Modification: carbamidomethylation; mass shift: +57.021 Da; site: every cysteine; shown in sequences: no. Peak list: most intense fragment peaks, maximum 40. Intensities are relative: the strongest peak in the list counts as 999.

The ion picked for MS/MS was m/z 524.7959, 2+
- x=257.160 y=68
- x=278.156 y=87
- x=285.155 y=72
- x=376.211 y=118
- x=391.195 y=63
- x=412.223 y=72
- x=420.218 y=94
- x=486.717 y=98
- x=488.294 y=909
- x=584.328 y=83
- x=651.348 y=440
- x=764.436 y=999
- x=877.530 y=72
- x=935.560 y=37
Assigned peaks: 278.16 is y2, 488.29 is y4, 651.35 is y5, 764.44 is y6, 877.53 is y7, 285.16 is b4, 257.16 is a4
Best hit: GGGIIYPIMK (very high)
PTMs: none; Calculated mass: 1047.5787 Da; Error: -1.4 ppm; Bond coverage: 5 of 9; Neutral mass: 1047.577 Da

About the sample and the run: This sample is of Flavobacterium johnsoniae origin. Experimental condition: medium: CYE medium. Enzyme used for proteolysis: trypsin. Run on timsTOF Pro.